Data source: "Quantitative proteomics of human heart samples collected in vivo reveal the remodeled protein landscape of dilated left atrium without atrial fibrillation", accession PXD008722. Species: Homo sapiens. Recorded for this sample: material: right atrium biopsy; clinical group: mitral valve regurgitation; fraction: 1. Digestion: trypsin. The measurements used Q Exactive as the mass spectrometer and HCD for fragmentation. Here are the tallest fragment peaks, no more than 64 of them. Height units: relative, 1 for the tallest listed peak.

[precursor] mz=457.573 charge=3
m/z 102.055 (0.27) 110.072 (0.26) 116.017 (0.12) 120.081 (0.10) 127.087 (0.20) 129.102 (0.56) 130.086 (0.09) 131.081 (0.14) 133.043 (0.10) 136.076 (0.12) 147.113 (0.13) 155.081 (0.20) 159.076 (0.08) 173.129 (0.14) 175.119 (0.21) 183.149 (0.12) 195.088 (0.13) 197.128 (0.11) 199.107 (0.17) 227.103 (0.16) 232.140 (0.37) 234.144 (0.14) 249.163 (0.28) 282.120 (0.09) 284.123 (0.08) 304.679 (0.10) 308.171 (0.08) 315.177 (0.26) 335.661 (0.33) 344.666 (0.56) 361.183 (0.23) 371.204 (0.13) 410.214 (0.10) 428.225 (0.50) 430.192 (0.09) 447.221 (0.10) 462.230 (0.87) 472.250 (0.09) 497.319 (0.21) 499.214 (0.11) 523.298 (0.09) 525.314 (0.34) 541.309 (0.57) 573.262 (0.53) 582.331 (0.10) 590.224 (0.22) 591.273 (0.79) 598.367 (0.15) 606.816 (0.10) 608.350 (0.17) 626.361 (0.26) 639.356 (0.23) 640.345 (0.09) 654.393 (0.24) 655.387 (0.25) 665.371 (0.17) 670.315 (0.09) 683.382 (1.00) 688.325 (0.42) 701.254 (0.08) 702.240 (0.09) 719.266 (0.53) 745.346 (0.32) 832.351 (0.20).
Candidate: SARPLTGPETEGR
Confidence: very high
Chemical formula: C56H95N19O21; Calculated monoisotopic mass: 1369.6950 Da; Explained intensity: 60%; Bonds covered: 10 of 12; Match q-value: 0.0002; Protein's organism: Homo sapiens; Precursor neutral mass: 1369.697 Da
Matched peaks: 102.055 -> imm. E | 127.087 -> internal GP-28 | 131.081 -> a2 | 155.081 -> internal GP | 159.076 -> b2 | 175.119 -> y1 | 199.107 -> internal PE-28 | 227.103 -> internal PE | 232.140 -> y2 | 284.123 -> internal GPE | 304.679 -> b6-18(2+) | 315.177 -> b3 | 335.661 -> y6-18(2+) | 344.666 -> y6(2+) | 361.183 -> y3 | 462.230 -> y4 | 497.319 -> a5 | 525.314 -> b5 | 573.262 -> y5-18 | 591.273 -> y5 | 598.367 -> a6 | 606.816 -> y11(2+) | 608.350 -> b6-18 | 626.361 -> b6 | 655.387 -> a7 | 665.371 -> b7-18 | 670.315 -> y6-18 | 683.382 -> b7 | 688.325 -> y6 | 745.346 -> y7
Probable co-eluting peptide: KGDEC[Carbamidomethyl]ELLGHSK (3+), giving 147.113 -> y1 | 234.144 -> y2 | 371.204 -> y3 | 428.225 -> y4 | 430.192 -> b4 | 541.309 -> y5 | 590.224 -> b5 | 654.393 -> y6 | 719.266 -> b6 | 832.351 -> b7